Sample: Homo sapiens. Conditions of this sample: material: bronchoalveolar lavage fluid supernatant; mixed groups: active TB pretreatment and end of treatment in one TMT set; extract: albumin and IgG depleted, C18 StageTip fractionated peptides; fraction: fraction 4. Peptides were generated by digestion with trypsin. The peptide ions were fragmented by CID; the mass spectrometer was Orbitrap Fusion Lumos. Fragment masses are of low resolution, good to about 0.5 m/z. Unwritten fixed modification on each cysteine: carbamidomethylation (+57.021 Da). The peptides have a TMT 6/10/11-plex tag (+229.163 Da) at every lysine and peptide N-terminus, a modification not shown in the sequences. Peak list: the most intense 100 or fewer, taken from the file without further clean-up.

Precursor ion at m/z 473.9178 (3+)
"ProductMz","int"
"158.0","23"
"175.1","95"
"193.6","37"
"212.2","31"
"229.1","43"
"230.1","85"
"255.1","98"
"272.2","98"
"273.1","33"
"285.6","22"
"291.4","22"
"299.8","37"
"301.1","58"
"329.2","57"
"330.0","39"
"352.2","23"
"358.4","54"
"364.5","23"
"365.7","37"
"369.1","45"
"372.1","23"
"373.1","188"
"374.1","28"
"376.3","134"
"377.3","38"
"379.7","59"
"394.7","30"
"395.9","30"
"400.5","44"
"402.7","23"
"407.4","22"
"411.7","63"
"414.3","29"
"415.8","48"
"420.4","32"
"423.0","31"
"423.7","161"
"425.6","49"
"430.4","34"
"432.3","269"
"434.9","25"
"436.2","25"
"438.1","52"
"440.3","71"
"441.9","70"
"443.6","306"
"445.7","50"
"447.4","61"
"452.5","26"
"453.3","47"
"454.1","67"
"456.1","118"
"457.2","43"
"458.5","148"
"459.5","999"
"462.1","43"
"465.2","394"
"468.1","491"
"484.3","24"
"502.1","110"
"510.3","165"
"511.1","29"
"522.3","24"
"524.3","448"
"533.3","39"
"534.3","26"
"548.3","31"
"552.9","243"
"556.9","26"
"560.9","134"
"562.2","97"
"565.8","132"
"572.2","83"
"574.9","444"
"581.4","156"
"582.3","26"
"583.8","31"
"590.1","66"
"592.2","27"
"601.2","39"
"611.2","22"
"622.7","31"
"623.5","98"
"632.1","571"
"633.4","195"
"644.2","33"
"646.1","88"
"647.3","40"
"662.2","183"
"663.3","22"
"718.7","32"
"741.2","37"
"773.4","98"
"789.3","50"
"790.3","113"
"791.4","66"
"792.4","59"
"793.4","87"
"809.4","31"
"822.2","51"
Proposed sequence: RVLCCETPR 99%
Theoretical neutral mass: 1418.7325 Da; Precursor error: -0.7 ppm; Cleavages seen: 6 of 8; From protein: Mucin-5AC (MUC5AC, P98088); Measured neutral mass: 1418.732 Da; Order not shown by the fragments: R1-L3
Ion assignments: [(459.5, "b5^2 or y7-18^2"), (524.3, "b6^2"), (574.9, "b7^2"), (373.1, "y3"), (662.2, "y5"), (581.4, "b3-17"), (565.8, "b7-18^2"), (502.1, "y4"), (623.5, "b8^2"), (255.1, "y2-17"), (272.2, "y2"), (175.1, "y1"), (822.2, "y6"), (374.1, "y3 iso1"), (582.3, "b3-17 iso1"), (663.3, "y5 iso1")]